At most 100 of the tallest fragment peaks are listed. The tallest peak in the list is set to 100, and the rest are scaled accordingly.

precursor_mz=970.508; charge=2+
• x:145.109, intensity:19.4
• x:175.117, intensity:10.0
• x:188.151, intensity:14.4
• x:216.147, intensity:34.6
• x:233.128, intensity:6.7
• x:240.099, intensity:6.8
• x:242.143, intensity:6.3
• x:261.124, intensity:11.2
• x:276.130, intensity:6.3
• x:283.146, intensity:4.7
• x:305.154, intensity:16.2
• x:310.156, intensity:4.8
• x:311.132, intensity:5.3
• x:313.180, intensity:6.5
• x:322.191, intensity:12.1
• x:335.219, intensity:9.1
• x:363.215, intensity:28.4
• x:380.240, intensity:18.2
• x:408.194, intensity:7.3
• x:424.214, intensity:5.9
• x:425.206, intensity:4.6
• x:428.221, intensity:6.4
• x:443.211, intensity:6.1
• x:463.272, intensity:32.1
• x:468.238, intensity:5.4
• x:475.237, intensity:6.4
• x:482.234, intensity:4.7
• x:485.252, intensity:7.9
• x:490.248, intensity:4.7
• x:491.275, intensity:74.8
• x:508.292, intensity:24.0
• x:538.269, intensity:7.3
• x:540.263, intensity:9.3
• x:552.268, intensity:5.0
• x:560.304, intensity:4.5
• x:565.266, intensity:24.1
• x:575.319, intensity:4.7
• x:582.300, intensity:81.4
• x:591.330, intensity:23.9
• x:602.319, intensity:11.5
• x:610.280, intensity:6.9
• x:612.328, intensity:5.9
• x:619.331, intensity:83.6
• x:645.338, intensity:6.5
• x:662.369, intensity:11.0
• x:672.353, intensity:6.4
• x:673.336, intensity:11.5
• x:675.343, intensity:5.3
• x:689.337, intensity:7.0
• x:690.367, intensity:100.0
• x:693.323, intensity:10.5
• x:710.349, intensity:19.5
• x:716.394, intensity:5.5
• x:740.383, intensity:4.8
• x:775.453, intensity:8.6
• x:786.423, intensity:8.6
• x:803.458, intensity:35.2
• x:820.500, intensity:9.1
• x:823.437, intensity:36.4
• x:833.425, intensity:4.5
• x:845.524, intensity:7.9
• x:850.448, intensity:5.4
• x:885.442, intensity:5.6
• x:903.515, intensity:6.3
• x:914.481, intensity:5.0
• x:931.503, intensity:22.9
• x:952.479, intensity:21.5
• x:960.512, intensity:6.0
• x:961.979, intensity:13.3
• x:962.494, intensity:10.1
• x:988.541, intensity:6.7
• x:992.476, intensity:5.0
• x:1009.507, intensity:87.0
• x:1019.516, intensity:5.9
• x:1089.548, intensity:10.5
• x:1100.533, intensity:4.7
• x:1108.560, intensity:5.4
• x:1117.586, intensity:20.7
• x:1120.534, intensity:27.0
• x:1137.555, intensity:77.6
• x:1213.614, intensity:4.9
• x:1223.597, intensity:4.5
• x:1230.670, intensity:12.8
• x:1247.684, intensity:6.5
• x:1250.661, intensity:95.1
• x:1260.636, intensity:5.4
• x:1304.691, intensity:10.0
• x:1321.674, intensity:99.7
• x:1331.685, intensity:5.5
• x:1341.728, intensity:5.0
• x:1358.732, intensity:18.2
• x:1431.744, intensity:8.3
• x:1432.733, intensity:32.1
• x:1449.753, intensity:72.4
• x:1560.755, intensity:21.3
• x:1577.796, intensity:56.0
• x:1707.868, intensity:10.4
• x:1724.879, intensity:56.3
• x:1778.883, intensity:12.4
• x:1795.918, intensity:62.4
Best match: [+144.1021]-AFQQALQGELQPYFR, 99%
Intensity explained: 78%
Cleavages seen: 14 of 14
Protein: Pyridine nucleotide-disulfide oxidoreductase (DN052_12750, A0A2W1KCZ1)
Position in protein: 1070-1084
Organism: Acidithiobacillus ferrooxidans
Residues whose order the peaks leave open: none
Interpreted peaks: intact tag = 145.109; y1 = 175.117; a1 = 188.151; b1 = 216.147; PY-CO internal = 233.128; PY internal = 261.124; y2 = 322.191; a2 = 335.219; b2 = 363.215; PYF internal = 408.194; a3 = 463.272; y7-NH3 2+ = 468.238; y3 = 485.252; b3 = 491.275; y4-NH3 = 565.266; y4 = 582.300; b4 = 619.331; a5 = 662.369; b5-H2O = 672.353; b5-NH3 = 673.336; b5 = 690.367; y5-NH3 = 693.323; y5 = 710.349; a6 = 775.453; b6-NH3 = 786.423; b6 = 803.458; y6 = 823.437; a7 = 903.515; b7-NH3 = 914.481; b7 = 931.503; y7 = 952.479; parent-NH3 2+ = 961.979; b8 = 988.541; y8-NH3 = 992.476; y8 = 1009.507; b9-NH3 = 1100.533; b9 = 1117.586; y9-NH3 = 1120.534; y9 = 1137.555; b10-NH3 = 1213.614; b10 = 1230.670; y10 = 1250.661; y11 = 1321.674; b11 = 1358.732; y12-H2O = 1431.744; y12-NH3 = 1432.733; y12 = 1449.753; y13-NH3 = 1560.755; y13 = 1577.796; y14-NH3 = 1707.868; y14 = 1724.879

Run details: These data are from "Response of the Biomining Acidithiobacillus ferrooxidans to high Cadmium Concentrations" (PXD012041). Sampled organism(s): Acidithiobacillus ferrooxidans ATCC 53993. Proteins were cut into peptides with trypsin. Measured on TripleTOF 5600.